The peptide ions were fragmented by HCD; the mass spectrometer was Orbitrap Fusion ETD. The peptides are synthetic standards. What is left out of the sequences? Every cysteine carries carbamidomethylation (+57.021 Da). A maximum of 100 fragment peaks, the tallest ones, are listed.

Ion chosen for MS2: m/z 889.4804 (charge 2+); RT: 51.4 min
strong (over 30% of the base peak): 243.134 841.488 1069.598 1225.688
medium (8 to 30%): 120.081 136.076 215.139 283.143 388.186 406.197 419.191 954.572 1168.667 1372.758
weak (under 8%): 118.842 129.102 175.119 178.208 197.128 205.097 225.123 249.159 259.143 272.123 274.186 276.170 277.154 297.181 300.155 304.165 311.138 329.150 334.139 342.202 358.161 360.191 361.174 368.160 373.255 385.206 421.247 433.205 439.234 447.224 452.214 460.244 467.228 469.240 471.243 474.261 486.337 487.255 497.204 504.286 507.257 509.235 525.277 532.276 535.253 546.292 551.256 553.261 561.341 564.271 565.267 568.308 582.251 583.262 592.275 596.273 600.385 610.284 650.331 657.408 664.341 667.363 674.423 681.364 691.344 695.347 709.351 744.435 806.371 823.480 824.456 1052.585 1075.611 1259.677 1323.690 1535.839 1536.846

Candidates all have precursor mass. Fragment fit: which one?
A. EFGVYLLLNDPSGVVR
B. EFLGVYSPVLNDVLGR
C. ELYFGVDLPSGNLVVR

Answer: C (ELYFGVDLPSGNLVVR). Ion matches (b and y): 8 for A, 5 for B and 19 for C.

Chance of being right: 99%
Labelled peaks: 841.488 = y8 | 1069.598 = y10 | 243.134 = b2 | 1225.688 = y12 | 954.572 = y9 | 136.076 = Y immonium | 215.139 = a2 | 406.197 = b3 | 1372.758 = y13 | 388.186 = b3-H2O | 419.191 = int. FGVD | 120.081 = F immonium | 283.143 = int. YF-CO | 1168.667 = y11 | 368.160 = int. YFG | 311.138 = int. YF | 175.119 = y1 | 592.275 = b5-H2O | 744.435 = y7 | 225.123 = b2-H2O | 274.186 = y2 | 535.253 = b4-H2O | 657.408 = y6 | 272.123 = int. GVD | 205.097 = int. FG | 373.255 = y3 | 824.456 = y8-NH3 | 277.154 = int. LY | 610.284 = b5 | 568.308 = int. PSGNLV | 469.240 = int. PSGNL | 709.351 = b6 | 681.364 = a6 | 304.165 = int. FGV | 486.337 = y4 | 553.261 = b4 | 823.480 = y8-H2O | 421.247 = y8(2+) | 467.228 = int. YFGV | 525.277 = a4 | 385.206 = int. GVDL | 691.344 = b6-H2O | 806.371 = b7-H2O | 600.385 = y5 | 249.159 = int. LY-CO